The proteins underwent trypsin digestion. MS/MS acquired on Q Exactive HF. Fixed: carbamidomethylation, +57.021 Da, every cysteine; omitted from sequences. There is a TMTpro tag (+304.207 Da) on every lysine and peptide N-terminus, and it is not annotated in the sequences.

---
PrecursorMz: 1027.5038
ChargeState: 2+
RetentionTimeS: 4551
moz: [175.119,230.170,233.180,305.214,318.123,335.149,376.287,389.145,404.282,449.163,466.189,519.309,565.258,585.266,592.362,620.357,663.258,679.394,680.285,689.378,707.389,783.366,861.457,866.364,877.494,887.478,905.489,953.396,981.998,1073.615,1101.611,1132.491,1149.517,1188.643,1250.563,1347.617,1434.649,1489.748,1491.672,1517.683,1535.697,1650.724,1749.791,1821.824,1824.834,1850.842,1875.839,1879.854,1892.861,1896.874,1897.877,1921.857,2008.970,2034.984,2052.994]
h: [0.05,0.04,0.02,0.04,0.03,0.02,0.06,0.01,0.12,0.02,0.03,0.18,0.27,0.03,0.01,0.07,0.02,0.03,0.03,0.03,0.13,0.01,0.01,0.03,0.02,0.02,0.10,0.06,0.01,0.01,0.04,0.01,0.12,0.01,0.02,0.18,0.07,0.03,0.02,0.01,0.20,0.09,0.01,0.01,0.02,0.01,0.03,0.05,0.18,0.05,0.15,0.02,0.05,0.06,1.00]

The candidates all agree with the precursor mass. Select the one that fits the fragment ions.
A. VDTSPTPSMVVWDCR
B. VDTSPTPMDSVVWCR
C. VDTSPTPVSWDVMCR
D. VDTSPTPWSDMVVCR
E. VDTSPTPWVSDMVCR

VDTSPTPVSWDVMCR (C).

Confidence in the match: 99%
Ion assignments:
y1: 175.119
y2: 335.149
y3: 466.189
y4: 565.258
y5: 680.285
y6: 866.364
y7: 953.396
y9: 1149.517
y10: 1250.563
y11: 1347.617
y12: 1434.649
y13: 1535.697
y14: 1650.724
b1: 404.282
b2: 519.309
b3: 620.357
b4: 707.389
b6: 905.489
b8: 1101.611
b9: 1188.643
b11: 1489.748
y2-NH3: 318.123
y3-NH3: 449.163
y5-NH3: 663.258
y9-NH3: 1132.491
y13-H2O: 1517.683
b4-H2O: 689.378
b6-H2O: 887.478
a1: 376.287
a3: 592.362
a4: 679.394
a6: 877.494
a8: 1073.615
internal SWD: 389.145
internal PVSWD: 585.266
intact tag: 305.214